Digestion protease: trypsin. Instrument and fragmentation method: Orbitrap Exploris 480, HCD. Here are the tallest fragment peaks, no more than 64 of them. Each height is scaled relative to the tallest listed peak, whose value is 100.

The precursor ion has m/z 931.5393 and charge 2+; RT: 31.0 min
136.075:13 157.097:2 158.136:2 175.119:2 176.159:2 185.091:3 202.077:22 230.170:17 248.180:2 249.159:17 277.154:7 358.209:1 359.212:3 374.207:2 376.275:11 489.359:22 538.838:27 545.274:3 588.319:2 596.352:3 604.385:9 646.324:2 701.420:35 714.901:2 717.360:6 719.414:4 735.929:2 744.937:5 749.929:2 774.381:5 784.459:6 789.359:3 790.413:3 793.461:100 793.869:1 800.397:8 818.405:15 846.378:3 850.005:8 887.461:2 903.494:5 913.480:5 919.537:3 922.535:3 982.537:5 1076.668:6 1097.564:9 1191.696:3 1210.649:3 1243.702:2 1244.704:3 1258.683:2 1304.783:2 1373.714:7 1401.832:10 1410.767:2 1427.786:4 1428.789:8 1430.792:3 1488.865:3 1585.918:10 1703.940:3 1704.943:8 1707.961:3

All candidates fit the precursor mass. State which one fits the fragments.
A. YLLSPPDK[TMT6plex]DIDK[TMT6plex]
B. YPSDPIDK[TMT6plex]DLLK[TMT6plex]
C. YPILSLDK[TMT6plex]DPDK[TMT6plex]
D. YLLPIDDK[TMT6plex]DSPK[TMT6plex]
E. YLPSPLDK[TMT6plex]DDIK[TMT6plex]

Best fit: E

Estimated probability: 99%
Identified fragments: y1 (376.28); y2 (489.36); y3 (604.39); y4 (719.41); y5 (1076.67); y6 (1191.70); y6++ (596.35); y7 (1304.78); y8 (1401.83); y8++ (701.42); y9 (1488.87); y9++ (744.94); y10 (1585.92); y10++ (793.46); y11++ (850.01); b2 (277.15); b3 (374.21); b9 (1258.68); b10 (1373.71); y9-H2O++ (735.93); y10-H2O++ (784.46); a2 (249.16); parent-H2O++ (922.54); int. PS-CO (157.10); int. PS (185.09); int. DK[TMT6plex]D (588.32); int. PLDK[TMT6plex]DD (913.48); immonium Y (136.08); tag ion (230.17)